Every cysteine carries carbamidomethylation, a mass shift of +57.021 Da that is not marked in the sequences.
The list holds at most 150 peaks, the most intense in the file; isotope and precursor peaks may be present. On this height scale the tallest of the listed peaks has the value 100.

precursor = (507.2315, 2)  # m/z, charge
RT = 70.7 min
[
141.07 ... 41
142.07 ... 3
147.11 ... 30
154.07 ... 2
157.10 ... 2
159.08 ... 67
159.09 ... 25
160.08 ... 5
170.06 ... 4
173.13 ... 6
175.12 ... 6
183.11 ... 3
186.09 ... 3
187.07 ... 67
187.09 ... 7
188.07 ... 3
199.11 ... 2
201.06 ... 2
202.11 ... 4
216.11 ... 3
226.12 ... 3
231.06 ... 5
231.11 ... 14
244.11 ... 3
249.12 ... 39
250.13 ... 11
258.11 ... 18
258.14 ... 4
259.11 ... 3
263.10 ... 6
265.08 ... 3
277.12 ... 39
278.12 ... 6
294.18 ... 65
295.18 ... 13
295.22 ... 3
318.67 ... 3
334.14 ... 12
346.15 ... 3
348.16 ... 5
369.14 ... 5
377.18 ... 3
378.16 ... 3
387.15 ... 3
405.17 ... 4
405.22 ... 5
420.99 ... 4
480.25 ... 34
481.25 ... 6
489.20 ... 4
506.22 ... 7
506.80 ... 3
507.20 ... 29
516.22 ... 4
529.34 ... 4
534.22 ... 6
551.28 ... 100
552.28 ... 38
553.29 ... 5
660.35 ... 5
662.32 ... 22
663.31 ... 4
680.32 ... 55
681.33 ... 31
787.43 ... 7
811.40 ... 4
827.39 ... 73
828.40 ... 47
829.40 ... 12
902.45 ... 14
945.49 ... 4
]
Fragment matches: 147.11 y1, 159.08 a2, 160.08 a2 13C, 187.07 b2, 188.07 b2 13C, 249.12 int. EF-CO, 250.13 int. EF-CO 13C, 258.11 int. EAG, 259.11 int. EF-H2O, 277.12 int. EF, 278.12 int. EF 13C, 294.18 y2, 295.18 y2 13C, 334.14 b3, 348.16 int. FEA, 387.15 int. EAGE, 480.25 y4, 481.25 y4 13C, 506.22 a5, 534.22 b5, 551.28 y5, 552.28 y5 13C, 553.29 y5 13C2, 662.32 y6-H2O, 680.32 y6, 681.33 y6 13C, 827.39 y7, 828.40 y7 13C, 829.40 y7 13C2
Interpretation: GEFEAGEFK
Reliability: confident, 99%
PTMs: none
Precursor mass error: -1.7 ppm
Bond coverage: 6 of 8

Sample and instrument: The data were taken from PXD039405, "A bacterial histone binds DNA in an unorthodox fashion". Enzymatic digestion was performed using trypsin. Peptide fragmentation: HCD.